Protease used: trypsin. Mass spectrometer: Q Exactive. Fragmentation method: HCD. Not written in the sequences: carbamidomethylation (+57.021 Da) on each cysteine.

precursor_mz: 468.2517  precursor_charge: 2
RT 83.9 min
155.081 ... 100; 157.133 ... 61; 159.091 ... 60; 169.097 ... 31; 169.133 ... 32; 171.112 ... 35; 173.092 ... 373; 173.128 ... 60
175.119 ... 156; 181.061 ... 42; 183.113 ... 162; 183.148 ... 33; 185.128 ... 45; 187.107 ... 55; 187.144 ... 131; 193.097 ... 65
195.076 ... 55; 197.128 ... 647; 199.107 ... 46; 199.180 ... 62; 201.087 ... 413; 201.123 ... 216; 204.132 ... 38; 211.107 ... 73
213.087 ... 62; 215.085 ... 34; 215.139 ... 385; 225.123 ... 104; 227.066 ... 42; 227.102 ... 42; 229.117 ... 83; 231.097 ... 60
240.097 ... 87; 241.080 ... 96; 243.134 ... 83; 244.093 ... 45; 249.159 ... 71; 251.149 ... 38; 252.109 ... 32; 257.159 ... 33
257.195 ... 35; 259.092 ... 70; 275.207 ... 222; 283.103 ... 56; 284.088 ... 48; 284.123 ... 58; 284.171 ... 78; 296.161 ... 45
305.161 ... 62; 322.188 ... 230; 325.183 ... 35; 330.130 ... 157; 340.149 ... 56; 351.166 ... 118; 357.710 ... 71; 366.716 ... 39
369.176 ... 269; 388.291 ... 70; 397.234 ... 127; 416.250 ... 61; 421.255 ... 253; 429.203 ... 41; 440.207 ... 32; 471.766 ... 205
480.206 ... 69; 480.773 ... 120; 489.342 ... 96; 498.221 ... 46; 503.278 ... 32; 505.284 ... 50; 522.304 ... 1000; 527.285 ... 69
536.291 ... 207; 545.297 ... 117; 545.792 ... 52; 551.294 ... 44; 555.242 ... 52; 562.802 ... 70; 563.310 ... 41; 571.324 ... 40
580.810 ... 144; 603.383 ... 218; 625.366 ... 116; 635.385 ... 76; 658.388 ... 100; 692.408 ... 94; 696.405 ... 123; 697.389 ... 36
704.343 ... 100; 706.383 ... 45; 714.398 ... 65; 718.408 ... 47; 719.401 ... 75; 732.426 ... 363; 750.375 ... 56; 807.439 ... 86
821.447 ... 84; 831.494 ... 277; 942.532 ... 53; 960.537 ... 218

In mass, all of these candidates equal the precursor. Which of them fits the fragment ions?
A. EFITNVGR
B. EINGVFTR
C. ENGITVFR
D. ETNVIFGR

(C)
b and y ions matched in the spectrum: 1 for A, 3 for B, 7 for C and 2 for D.

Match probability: 0.99
Fragment matches: y1 175.12, b2-NH3 227.07, b2 244.09, b3-H2O 283.10, b3-NH3 284.09, y2-NH3 305.16, y2 322.19, y3 421.26, b5-NH3 498.22, y4-NH3 505.28, y4 522.30, y5 635.39, y6 692.41